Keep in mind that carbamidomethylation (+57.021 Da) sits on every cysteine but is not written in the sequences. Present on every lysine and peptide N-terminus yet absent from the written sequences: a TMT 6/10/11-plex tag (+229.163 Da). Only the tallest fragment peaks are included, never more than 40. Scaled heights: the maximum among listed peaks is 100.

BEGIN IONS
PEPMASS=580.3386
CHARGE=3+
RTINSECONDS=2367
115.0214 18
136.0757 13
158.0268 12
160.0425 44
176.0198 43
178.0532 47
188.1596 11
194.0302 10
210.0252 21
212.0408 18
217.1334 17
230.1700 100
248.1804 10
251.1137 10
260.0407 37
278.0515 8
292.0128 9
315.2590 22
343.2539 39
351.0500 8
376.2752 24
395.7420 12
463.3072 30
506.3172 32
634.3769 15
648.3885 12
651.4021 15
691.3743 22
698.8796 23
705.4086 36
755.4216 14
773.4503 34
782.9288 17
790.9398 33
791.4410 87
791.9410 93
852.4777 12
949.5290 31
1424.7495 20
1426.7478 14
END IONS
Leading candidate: IYQRPFGGQSK
How sure: 99%
Mods: only the fixed ones
Formula: C74[13C]8H129N19[15N]2O20
Calculated monoisotopic mass: 1737.9932 Da
Explained intensity: 40%
Bond coverage: 9 of 10
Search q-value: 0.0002
Assignments: 376.2752 [y_1], 463.3072 [y_2], 648.3885 [y_4], 705.4086 [y_5], 852.4777 [y_6], 949.5290 [y_7], 698.8796 [y_10 2+], 343.2539 [b_1], 506.3172 [b_2], 634.3769 [b_3], 395.7420 [b_4 2+], 773.4503 [b_4-NH3], 315.2590 [a_1], 136.0757 [Imm-Y], 230.1700 [intact tag]

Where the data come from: Enzyme used for proteolysis: trypsin.